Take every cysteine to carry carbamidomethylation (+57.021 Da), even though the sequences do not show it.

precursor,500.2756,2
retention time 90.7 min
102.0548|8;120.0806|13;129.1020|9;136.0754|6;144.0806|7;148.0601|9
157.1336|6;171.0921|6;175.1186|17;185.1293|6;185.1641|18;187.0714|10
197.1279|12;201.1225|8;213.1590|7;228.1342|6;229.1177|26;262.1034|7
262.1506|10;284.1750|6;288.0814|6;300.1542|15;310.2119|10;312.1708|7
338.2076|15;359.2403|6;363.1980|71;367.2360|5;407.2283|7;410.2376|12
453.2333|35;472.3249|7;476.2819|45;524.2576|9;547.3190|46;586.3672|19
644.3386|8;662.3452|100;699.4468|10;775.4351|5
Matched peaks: 175.1186 [y1 +R], 262.1506 [y2 +S], 363.1980 [y3 +T], 476.2819 [y4 +I], 547.3190 [y5 +A], 662.3452 [y6 +D], 775.4351 [y7 +I], 338.2076 [b3 +[Gln->pyro-Glu]-QLI], 453.2333 [b4 +D], 644.3386 [y6-H2O], 197.1279 [a2], 310.2119 [a3], 157.1336 [internal AI-CO], 185.1293 [internal AI], 187.0714 [internal DA], 201.1225 [internal ID-CO], 229.1177 [internal ID], 300.1542 [internal IDA]
Peptide candidates:
  [Gln->pyro-Glu]-QLIDAITSR: 0.99
Modifications: cyclisation to pyroglutamate on the N-terminus
Elemental formula: C43H74N12O15
Calculated monoisotopic mass: 998.5397 Da
Explained intensity: 71%
Backbone bonds with an ion: 7 of 8
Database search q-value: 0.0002
Neutral mass: 998.537 Da
Stretches of unproven order: Q1-L2

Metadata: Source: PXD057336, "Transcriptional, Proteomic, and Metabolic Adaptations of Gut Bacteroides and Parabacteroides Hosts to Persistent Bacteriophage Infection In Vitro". Digestion enzyme: trypsin. Mass spectrometer Orbitrap Exploris 480, fragmentation HCD.